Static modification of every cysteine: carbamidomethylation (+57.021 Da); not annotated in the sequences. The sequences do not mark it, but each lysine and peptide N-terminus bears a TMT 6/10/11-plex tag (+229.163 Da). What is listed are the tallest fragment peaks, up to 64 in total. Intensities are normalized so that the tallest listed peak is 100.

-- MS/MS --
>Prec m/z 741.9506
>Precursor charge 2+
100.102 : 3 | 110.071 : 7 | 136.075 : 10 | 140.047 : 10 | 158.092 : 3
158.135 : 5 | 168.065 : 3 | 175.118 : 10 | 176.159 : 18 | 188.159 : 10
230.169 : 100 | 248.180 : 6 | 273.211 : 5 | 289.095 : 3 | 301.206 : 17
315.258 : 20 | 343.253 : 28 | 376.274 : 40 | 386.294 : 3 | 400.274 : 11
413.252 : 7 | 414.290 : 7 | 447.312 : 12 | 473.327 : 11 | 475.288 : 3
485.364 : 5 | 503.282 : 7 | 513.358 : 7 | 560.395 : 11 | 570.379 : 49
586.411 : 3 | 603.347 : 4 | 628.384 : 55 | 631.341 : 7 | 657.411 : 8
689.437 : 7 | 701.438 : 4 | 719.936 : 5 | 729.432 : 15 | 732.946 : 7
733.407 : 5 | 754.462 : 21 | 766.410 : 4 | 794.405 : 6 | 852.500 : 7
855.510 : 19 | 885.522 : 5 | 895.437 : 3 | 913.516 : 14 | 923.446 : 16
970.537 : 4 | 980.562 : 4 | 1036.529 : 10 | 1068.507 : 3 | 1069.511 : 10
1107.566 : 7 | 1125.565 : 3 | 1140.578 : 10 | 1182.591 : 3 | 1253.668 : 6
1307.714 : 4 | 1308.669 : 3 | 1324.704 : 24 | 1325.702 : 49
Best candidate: LGLDTPSPPK
Certainty: confident, 99%
Other possibilities: none close
PTMs: only the fixed ones | Chemical formula: C62[13C]8H117N13[15N]2O19 | Calculated mass: 1481.8859 Da | Mass error: +0.5 ppm | Matched intensity: 54% | Source protein: USP6 N-terminal-like protein (NEMVEDRAFT_v1g78932, A7RF34) | Protein positions: 335-344 | Organism: Nematostella vectensis | Residues the ladder does not order: none
Fragment annotation:
| m/z | ion |
|---|---|
| 230.169 | tag ion |
| 315.258 | a1 |
| 343.253 | b1 |
| 376.274 | y1 |
| 400.274 | b2 |
| 473.327 | y2 |
| 485.364 | a3 |
| 513.358 | b3 |
| 570.379 | y3 |
| 628.384 | b4 |
| 657.411 | y4 |
| 701.438 | a5 |
| 729.432 | b5 |
| 732.946 | p-H2O 2+ |
| 754.462 | y5 |
| 855.510 | y6 |
| 885.522 | a7 |
| 913.516 | b7 |
| 970.537 | y7 |

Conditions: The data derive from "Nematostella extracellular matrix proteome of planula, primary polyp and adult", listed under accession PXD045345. Organism: Nematostella vectensis. Recorded for this sample: material: decellularized mesoglea (extracellular matrix). The digesting enzyme was trypsin. These spectra were measured on Q Exactive.